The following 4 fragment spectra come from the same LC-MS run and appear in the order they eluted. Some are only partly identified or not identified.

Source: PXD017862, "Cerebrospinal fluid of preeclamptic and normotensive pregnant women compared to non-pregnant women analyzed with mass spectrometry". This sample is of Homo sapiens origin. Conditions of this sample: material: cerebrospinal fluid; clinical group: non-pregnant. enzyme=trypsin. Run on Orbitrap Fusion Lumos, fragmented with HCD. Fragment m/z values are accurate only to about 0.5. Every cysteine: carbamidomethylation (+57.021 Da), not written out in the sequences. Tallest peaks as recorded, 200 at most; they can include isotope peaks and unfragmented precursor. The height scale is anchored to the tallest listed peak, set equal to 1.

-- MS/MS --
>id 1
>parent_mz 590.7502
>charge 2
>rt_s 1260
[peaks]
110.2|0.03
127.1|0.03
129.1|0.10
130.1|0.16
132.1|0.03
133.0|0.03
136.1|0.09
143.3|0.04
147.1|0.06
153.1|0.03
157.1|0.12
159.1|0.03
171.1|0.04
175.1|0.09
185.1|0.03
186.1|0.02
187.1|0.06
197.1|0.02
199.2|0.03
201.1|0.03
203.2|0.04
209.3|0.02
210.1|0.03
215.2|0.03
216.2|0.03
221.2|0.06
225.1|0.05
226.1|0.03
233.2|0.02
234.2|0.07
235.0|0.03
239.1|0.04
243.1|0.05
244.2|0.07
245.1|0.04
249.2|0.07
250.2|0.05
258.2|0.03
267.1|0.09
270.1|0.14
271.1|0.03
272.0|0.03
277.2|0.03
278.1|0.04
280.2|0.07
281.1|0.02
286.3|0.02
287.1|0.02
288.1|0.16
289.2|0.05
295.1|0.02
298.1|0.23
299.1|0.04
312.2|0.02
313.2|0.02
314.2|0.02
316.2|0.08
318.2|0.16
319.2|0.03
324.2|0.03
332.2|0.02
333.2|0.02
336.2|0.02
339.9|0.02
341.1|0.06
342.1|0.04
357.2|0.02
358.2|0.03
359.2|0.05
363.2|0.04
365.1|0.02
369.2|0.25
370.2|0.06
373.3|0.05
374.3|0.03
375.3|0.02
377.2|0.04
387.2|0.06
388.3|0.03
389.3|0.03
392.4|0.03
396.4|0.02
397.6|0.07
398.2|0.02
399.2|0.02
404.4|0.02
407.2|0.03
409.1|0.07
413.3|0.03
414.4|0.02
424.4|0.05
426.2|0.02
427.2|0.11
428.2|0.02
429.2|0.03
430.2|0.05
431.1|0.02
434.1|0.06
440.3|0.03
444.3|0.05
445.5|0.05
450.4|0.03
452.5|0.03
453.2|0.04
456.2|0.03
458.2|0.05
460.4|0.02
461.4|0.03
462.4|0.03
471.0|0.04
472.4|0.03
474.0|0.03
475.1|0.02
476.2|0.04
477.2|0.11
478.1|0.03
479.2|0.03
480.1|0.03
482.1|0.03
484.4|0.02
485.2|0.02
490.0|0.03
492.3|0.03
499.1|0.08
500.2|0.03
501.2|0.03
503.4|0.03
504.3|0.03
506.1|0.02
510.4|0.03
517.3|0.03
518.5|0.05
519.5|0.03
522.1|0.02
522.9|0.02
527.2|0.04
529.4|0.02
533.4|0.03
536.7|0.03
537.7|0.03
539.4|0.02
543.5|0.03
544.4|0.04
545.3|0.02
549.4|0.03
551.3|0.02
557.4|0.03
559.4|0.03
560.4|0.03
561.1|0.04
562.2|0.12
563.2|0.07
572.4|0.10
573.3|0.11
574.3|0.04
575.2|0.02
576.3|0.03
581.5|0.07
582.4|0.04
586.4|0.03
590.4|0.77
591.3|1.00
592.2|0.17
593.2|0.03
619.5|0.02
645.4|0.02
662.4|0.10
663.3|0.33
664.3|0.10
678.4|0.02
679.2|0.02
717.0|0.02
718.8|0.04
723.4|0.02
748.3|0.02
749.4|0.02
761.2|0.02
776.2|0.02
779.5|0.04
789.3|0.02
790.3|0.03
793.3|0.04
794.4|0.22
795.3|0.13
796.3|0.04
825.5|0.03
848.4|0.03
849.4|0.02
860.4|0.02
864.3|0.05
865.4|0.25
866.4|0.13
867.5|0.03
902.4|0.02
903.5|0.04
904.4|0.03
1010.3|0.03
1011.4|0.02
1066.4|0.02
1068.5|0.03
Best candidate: EWAMADNQ(deam)SK
Probability: 0.90
Alternative assignments: EWAMADN(deam)QSK (0.05)
The fragments leave the site open.
Matched intensity: 23%
From protein: Amyloid beta precursor like protein 1 (APLP1, P51693)
Protein's organism: Homo sapiens
Annotated peaks (top candidate): y1 +K (147.1); y2 +S (234.2); y3 +Q(deam) (363.2); y4 +N (477.2); y6 +AD (663.3); y7 +M (794.4); y8 +A (865.4); b2 +EW (316.2); b3 +A (387.2); y1-H2O (129.1); y6-H2O (645.4); y7-H2O (776.2); b2-H2O (298.1); b3-H2O (369.2); a2 (288.1); a3 (359.2); imm(W) (159.1); b3-H2O iso1 (370.2); y4 iso1 (478.1); y6 iso1 (664.3); y7 iso1 (795.3); y8 iso1 (866.4)

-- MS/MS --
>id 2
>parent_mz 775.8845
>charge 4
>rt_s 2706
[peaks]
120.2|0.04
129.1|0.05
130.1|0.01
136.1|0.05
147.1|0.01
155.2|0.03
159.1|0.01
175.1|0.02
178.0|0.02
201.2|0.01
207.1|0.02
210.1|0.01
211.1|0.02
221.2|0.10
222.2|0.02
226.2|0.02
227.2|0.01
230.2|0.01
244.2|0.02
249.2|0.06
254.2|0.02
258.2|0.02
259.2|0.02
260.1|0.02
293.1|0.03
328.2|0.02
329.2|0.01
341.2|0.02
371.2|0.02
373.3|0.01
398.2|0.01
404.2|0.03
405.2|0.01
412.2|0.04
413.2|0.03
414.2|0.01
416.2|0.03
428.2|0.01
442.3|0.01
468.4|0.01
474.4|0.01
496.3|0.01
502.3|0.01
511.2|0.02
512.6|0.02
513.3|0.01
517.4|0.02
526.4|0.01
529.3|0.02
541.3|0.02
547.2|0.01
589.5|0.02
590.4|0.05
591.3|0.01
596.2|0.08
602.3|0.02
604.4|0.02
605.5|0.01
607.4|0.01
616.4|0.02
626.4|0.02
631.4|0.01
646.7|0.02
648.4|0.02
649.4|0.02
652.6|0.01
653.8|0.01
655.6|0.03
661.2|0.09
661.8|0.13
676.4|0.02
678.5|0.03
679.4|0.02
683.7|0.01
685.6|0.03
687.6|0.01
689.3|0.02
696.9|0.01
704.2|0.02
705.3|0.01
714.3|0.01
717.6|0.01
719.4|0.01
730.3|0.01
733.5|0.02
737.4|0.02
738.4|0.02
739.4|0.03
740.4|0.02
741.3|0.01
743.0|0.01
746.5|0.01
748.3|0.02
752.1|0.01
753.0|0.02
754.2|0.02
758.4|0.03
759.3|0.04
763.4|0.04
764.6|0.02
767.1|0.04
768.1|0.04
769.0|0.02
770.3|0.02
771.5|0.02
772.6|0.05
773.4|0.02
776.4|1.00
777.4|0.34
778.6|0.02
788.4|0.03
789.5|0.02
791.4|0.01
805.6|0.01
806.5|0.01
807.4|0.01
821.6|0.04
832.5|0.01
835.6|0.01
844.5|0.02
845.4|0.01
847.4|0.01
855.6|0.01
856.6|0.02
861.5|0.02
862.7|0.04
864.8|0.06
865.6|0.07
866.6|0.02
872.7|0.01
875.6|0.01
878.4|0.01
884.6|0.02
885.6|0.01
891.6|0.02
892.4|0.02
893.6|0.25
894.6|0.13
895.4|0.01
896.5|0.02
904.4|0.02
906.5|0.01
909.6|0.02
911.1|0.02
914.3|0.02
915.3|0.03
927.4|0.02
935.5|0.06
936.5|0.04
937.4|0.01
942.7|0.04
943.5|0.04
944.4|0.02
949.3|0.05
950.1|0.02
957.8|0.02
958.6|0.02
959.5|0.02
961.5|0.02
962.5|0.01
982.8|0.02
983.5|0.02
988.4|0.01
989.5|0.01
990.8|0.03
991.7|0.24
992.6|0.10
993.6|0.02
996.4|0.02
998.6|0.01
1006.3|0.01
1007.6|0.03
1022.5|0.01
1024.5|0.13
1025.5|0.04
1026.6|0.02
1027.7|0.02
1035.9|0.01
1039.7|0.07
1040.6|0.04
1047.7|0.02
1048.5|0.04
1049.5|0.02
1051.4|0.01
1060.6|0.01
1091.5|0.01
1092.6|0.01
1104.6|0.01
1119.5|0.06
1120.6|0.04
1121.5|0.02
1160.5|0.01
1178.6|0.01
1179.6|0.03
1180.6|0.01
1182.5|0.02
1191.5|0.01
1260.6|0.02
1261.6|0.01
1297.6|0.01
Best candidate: KLSENTDFLAPGVSSFTDSNQ(deam)QESITKR
Probability: 0.55
Alternative assignments: KLSENTDFLAPGVSSFTDSNQQ(deam)ESITKR (0.25); KLSENTDFLAPGVSSFTDSN(deam)QQESITKR (0.10)
The fragments leave the site open.
From protein: SPARC-like protein 1 (SPARCL1, Q14515)
Protein's organism: Homo sapiens
Annotated peaks (top candidate): y1 +R (175.1); y3 +TK (404.2); y4 +I (517.4); y5 +S (604.4); y6 +E (733.5); y7 +Q (861.5); y9 +NQ(deam) (1104.6); y10 +S (1191.5); y10++ (596.2); y14++ (821.6); y15++ +S (864.8); y16++ +V (914.3); y18++ +PG (991.7); b7 (788.4); b8 +F (935.5); b9 +L (1048.5); b10 +A (1119.5); b7-H2O (770.3); imm(F) (120.2); b8 iso1 (936.5); b9 iso1 (1049.5)

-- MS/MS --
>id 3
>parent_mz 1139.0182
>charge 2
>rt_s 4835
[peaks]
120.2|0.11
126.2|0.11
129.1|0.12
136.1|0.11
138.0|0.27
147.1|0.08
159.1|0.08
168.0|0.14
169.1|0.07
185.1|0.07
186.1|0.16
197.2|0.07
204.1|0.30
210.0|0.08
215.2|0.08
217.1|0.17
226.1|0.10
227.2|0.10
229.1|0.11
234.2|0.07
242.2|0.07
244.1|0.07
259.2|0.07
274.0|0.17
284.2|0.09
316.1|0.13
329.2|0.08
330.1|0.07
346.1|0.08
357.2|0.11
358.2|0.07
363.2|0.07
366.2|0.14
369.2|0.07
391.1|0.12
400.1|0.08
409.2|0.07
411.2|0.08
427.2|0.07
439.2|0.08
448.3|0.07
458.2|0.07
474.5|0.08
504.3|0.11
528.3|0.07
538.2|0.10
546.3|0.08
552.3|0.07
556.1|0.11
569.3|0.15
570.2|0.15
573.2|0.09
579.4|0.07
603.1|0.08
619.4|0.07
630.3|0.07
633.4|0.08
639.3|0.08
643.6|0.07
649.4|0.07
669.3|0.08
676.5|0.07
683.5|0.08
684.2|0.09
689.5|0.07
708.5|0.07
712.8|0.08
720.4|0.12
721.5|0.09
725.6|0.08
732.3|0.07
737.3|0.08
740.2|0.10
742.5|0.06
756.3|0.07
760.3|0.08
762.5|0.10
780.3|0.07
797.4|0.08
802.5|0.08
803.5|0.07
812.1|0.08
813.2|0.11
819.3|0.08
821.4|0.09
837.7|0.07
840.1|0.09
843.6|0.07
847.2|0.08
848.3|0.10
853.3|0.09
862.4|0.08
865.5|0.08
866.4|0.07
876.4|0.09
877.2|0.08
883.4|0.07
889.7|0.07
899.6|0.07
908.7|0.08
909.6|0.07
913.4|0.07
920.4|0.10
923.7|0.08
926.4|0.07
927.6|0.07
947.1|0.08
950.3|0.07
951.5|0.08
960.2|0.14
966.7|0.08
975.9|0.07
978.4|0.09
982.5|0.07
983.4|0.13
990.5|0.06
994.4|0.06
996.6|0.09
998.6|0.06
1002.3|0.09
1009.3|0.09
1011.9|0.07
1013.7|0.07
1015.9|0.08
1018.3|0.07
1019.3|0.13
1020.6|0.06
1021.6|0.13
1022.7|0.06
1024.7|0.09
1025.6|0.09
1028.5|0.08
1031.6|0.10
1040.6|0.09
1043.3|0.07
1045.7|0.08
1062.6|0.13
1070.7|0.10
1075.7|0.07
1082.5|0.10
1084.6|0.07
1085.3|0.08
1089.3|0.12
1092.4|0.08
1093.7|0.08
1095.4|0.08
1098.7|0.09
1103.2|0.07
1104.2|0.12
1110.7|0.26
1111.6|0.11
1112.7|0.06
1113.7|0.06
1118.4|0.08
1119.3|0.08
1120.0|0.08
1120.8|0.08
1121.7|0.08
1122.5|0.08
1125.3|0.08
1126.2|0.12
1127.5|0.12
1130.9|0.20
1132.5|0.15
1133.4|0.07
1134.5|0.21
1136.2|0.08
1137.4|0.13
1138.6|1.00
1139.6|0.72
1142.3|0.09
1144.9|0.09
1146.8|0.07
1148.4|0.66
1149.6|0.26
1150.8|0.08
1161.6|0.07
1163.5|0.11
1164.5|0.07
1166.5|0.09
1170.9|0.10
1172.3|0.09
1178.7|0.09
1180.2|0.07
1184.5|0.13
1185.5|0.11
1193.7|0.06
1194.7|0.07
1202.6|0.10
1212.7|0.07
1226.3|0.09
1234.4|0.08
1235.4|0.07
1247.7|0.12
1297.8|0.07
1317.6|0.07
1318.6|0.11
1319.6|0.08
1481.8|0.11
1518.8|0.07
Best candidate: SEVEEWSDMYTVTSQ(deam)LMLK
Probability: 0.90
Matched intensity: 11%
From protein: Cell adhesion molecule 1 (CADM1, Q9BY67)
Protein's organism: Homo sapiens
Annotated peaks: y1 +K (147.1); y3 +ML (391.1); y4 +L (504.3); y5 +Q(deam) (633.4); y6 +S (720.4); y7 +T (821.4); y8 +V (920.4); y9 +T (1021.6); y10 +Y (1184.5); b2 +SE (217.1); b3 +V (316.1); b6 +EEW (760.3); b4-H2O (427.2); b5-H2O (556.1); a5 (546.3); a6 (732.3); p-NH3++ (1130.9); imm(Y) (136.1); imm(W) (159.1); y9 iso1 (1022.7); y10 iso1 (1185.5)

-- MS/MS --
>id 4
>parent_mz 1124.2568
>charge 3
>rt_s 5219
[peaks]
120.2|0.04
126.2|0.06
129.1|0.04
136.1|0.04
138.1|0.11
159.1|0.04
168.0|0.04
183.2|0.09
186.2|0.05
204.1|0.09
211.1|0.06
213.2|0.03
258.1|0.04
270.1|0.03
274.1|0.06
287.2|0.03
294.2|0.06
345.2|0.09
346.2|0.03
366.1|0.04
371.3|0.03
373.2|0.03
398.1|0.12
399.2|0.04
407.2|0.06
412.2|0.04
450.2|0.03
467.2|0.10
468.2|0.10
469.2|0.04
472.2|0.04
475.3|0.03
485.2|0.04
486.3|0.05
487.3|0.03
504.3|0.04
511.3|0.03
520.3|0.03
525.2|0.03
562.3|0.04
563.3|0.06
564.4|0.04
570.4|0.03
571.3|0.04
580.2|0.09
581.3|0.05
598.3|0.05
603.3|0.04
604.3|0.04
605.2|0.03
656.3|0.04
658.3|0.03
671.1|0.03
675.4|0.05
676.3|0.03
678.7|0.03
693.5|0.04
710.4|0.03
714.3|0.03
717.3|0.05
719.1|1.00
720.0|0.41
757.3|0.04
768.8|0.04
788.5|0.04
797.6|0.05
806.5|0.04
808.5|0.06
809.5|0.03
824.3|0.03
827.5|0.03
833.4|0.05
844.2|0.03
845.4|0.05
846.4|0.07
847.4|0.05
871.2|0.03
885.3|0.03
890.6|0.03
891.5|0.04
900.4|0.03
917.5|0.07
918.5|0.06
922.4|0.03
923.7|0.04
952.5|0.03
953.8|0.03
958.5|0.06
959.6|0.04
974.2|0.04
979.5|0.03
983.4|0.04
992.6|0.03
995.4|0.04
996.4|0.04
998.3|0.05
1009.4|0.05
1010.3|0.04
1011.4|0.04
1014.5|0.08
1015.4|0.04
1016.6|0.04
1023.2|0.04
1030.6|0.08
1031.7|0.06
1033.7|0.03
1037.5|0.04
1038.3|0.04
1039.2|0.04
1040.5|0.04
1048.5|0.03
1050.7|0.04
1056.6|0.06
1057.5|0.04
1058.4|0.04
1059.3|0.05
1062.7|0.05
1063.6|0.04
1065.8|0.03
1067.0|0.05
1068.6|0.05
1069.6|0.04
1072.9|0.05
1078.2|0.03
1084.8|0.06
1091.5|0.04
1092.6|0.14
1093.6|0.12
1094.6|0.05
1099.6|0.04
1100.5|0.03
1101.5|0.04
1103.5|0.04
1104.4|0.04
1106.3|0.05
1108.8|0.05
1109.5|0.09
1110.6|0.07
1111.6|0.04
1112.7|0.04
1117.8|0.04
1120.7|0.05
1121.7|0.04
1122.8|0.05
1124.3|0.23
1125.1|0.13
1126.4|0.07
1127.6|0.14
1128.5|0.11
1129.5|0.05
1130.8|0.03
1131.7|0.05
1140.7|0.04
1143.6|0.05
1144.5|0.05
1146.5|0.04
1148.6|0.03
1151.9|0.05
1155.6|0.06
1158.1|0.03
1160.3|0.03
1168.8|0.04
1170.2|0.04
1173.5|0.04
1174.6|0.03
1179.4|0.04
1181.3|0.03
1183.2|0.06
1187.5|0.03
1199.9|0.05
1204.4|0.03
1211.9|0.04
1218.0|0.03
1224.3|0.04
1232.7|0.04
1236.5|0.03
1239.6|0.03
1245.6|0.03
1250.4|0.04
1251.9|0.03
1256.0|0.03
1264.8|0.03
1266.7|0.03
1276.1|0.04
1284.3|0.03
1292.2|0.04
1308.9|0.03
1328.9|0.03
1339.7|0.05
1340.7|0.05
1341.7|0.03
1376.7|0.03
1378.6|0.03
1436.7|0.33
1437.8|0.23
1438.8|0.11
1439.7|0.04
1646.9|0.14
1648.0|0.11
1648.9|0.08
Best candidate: VASVDMGPQ(deam)QLPDGQSLPIPPVILAELGSDPTK
Probability: 0.50
Alternative assignments: VASVDMGPQQ(deam)LPDGQSLPIPPVILAELGSDPTK (0.40)
The fragments leave the site open.
From protein: Beta-Ala-His dipeptidase (CNDP1, Q96KN2)
Protein's organism: Homo sapiens
Annotated peaks (top candidate): y3 +PTK (345.2); y6 +GSD (604.3); y7 +L (717.3); y8 +E (846.4); y9 +A (917.5); y10 +L (1030.6); y11 +I (1143.6); y14 +PPV (1436.7); y14++ (719.1); y16 +PI (1646.9); b3 +VAS (258.1); b5 +VD (472.2); b6 +M (603.3); b8 +GP (757.3); b10 +Q(deam)Q (1014.5); b11 +L (1127.6); b11-H2O (1109.5); b10 iso1 (1015.4); y10 iso1 (1031.7); b11-H2O iso1 (1110.6); b11 iso1 (1128.5); y14 iso1 (1437.8); y16 iso1 (1648.0)